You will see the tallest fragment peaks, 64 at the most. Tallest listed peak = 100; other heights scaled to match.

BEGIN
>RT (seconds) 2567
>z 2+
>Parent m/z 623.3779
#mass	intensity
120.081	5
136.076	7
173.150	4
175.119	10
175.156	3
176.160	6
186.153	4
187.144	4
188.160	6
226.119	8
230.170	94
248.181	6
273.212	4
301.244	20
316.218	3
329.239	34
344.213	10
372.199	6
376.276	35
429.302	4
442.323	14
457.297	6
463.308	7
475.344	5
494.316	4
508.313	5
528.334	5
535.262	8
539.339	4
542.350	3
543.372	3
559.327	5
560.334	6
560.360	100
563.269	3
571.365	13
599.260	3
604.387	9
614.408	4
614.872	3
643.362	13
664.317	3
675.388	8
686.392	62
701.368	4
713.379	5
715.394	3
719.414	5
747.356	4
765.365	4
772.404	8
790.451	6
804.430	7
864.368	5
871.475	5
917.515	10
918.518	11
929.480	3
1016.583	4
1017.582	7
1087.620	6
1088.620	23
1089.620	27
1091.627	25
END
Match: (tmt)-VLEDPSK(tmt)
Assignment confidence: 99%
Mods: a TMT 6/10/11-plex tag on the N-terminus and a TMT 6/10/11-plex tag on K7
Formula: C50[13C]8H98N10[15N]2O17
Monoisotopic mass: 1244.7382 Da
Precursor mass error: +2.4 ppm
Intensity explained: 57%
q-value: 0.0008
Neutral mass: 1244.741 Da
Residues the ladder does not order: none
Explained peaks:
230.170  cleaved tag
301.244  a1
329.239  b1
376.276  y1
442.323  b2
463.308  y2
542.350  y3-H2O
543.372  a3
560.360  y3
571.365  b3
675.388  y4
686.392  b4
804.430  y5
917.515  y6
918.518  y6 13C

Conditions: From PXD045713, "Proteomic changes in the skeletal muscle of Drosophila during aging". Source organism: Drosophila melanogaster. Conditions of this sample: run type: fraction series; strain: w1118; material: thorax (skeletal muscle), male; mixed conditions: age 1 week and 8 weeks; fraction: 14. The proteins were cleaved with trypsin. The fragmentation method was HCD, and the measurements were made on Orbitrap Fusion.